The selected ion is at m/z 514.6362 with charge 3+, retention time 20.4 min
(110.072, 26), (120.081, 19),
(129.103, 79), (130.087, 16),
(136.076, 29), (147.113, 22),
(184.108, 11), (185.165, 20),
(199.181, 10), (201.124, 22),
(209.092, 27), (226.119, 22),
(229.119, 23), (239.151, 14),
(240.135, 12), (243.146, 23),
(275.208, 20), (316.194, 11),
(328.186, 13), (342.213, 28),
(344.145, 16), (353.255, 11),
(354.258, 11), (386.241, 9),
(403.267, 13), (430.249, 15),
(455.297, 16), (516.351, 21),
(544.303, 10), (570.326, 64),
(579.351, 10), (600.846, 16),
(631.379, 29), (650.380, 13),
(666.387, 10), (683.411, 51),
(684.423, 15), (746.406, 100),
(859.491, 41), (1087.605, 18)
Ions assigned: {"129.103": "y1-18", "130.087": "y1-17", "147.113": "y1", "201.124": "ID-28 internal", "226.119": "b2-17", "229.119": "ID internal", "243.146": "b2", "275.208": "y2", "316.194": "y5^2", "328.186": "VID internal", "342.213": "b3", "344.145": "LDD internal", "386.241": "y3-17", "403.267": "y3", "430.249": "y7^2", "455.297": "b4", "516.351": "y4", "544.303": "y9^2", "570.326": "b5", "600.846": "y10^2", "631.379": "y5", "650.380": "y11^2", "666.387": "b6-17", "683.411": "b6", "746.406": "y6", "859.491": "y7", "1087.605": "y9"}
Match: NKVIDILDDIQKK (99%)
PTMs: none
Calculated mass: 1540.8825 Da
Precursor error: +2.8 ppm
Intensity explained: 77%
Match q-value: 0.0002
Protein: Osmiophilic body protein G377 (PF3D7_1250100, Q8I4T3)
Organism: Plasmodium falciparum
Neutral mass: 1540.887 Da

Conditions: Sample: Plasmodium falciparum 3D7. Recorded for this sample: strain: 3D7; material: gametocytes; extract: acid-extracted histones, in-gel digest. Digestion enzyme: trypsin. Note that the instrument was Q Exactive Plus.